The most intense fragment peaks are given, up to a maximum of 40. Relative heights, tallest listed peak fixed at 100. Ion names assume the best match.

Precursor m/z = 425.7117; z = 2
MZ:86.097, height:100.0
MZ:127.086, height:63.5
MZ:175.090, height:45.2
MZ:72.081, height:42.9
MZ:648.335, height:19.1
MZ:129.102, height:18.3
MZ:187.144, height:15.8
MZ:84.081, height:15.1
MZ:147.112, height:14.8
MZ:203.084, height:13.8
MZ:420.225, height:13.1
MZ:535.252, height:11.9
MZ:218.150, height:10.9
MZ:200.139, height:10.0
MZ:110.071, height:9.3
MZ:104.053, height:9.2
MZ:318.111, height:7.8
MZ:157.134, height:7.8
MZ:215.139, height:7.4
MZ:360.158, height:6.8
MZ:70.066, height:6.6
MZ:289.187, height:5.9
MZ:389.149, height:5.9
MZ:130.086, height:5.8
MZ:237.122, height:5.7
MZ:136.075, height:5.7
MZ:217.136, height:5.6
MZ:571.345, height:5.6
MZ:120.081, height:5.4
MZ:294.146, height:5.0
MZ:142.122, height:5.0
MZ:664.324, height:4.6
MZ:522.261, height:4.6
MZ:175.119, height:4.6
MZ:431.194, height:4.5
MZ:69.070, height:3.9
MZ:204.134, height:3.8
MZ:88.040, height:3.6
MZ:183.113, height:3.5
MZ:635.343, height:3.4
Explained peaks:
86.097: immonium L/I
175.090: a2+
648.335: y6+
129.102: y1-H2O+
84.081: immonium K-NH3
147.112: y1+
203.084: b2+
420.225: y4+
535.252: y5+
218.150: y2+
200.139: y2-H2O+
104.053: immonium M
318.111: internal DMA
360.158: internal MID
289.187: y3+
389.149: internal DMAA
130.086: y1-NH3+
431.194: b4+
88.040: immonium D
Best candidate: AMIDMAAK
Chance of being right: 99%
Modified residues: none
Backbone bonds with an ion: 6 of 7
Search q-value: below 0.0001
Taxon: Bacillus atrophaeus
Neutral mass: 849.409 Da
Order not shown by the fragments: A1-M2

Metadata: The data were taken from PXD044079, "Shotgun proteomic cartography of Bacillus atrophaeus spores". The material is from Bacillus atrophaeus ATCC 9372. Experimental condition: strain: ATCC 9372; material: spores; extract: SDS-PAGE single band, trypsin digest. Cleaved with trypsin. Spectra from Q Exactive HF.